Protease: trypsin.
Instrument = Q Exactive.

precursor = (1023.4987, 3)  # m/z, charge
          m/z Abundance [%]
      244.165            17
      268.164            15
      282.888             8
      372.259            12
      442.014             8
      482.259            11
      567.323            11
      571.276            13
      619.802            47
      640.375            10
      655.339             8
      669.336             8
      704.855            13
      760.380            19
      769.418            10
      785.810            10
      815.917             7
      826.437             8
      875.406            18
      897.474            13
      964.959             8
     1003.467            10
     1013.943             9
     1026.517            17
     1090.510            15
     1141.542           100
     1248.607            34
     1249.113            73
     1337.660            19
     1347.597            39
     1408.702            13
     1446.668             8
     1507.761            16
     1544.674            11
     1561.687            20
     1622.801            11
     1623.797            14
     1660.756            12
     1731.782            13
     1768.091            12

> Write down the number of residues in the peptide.
28 residues long.

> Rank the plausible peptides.
RLQIEEGAEDPVAVDVSEQQN[Deamidated]GSEDKPK [0.98]

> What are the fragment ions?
{"244.165": "y2+", "372.259": "y3+", "760.380": "y7+", "875.406": "y8+", "1003.467": "y9+", "1347.597": "y12+", "1446.668": "y13+", "1561.687": "y14+", "1660.756": "y15+", "1731.782": "y16+", "640.375": "b5+", "769.418": "b6+", "826.437": "b7+", "897.474": "b8+", "1026.517": "b9+", "1141.542": "b10+", "571.276": "b10++", "619.802": "b11++", "1337.660": "b12+", "669.336": "b12++", "1408.702": "b13+", "704.855": "b13++", "1507.761": "b14+", "1622.801": "b15+", "1544.674": "y14-NH3+", "268.164": "int PVA", "482.259": "int PVAVD", "1623.797": "b15+ iso1"}

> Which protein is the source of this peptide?
EF-hand domain family, member D2 (EFHD2, A0A671TVG7), residues 13 to 40.

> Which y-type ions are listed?
y2, y3, y7, y8, y9, y12, y13, y14, y15 and y16.